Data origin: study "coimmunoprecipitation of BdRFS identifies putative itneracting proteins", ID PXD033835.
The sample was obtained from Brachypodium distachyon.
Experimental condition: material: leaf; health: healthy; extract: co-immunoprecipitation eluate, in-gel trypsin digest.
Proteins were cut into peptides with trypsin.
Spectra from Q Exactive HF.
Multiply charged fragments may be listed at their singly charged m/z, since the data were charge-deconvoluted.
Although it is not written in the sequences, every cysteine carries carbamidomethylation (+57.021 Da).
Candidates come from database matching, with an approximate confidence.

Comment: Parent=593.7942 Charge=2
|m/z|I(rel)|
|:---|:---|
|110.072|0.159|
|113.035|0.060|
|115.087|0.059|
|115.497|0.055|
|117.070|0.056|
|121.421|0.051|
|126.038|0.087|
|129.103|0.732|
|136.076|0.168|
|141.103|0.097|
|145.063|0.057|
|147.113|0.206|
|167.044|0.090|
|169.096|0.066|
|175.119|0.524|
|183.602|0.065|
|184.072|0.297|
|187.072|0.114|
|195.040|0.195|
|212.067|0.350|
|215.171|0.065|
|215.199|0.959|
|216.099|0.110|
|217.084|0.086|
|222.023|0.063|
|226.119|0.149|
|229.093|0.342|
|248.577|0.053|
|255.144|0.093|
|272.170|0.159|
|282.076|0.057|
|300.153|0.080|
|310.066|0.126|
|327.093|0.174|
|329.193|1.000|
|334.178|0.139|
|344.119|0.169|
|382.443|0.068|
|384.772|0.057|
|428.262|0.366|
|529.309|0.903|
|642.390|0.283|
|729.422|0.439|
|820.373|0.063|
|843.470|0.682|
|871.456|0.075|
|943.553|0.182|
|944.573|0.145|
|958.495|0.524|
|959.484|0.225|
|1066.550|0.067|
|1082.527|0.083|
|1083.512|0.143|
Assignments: 175.119 (y1 +R) | 272.170 (y2 +P) | 329.193 (y3 +G) | 428.262 (y4 +V) | 529.309 (y5 +T) | 642.390 (y6 +L) | 729.422 (y7 +S) | 843.470 (y8 +N) | 958.495 (y9 +D) | 229.093 (b2 +NN) | 344.119 (b3 +D) | 255.144 (y2-NH3) | 212.067 (b2-NH3) | 327.093 (b3-NH3)
Assignment: NNDNSLTVGPR (0.99)
Mass error: +0.0 ppm
Intensity explained: 52%
Cleavages seen: 9 of 10
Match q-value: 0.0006
Source protein: Catalase (LOC100826491, I1HA44)
Protein positions: 27-37
Protein's organism: Brachypodium distachyon